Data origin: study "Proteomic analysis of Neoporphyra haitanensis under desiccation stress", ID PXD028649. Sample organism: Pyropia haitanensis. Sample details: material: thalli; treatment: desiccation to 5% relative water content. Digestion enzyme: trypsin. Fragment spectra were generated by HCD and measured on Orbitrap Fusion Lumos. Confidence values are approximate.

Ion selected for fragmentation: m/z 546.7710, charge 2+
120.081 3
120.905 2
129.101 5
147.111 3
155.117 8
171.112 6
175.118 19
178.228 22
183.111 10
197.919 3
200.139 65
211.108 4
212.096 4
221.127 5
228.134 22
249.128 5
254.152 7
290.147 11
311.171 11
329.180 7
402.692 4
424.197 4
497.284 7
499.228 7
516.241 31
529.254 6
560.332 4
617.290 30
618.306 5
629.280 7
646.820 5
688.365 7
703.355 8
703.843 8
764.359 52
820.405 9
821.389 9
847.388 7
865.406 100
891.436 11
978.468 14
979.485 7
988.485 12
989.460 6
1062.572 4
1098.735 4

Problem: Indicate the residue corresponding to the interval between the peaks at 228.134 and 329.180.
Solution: Spacing 101.046 -> threonine (T), residue mass 101.048.

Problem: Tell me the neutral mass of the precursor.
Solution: Neutral mass: 1091.527 Da; formula: (m/z − 1.00728) × 2.

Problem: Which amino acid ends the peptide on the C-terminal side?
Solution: That is arginine (R).

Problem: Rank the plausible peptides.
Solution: {"NLTFTPEDR": 0.99}

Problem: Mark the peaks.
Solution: 175.118 y1, 290.147 y2, 516.241 y4, 617.290 y5, 764.359 y6, 865.406 y7, 228.134 b2, 329.180 b3, 847.388 y7-H2O, 424.197 y7-H2O(2+), 211.108 b2-NH3, 311.171 b3-H2O, 200.139 a2, 120.081 imm F

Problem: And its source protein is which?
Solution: Uncharacterized protein (I4F81_012889, A0ACC3CKA9, Pyropia yezoensis), residues 71 to 79.

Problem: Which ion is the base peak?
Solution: m/z 865.406 represents y7, namely the last 7 residues (TFTPEDR), charge 1+.

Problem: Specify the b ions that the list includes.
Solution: b2 and b3.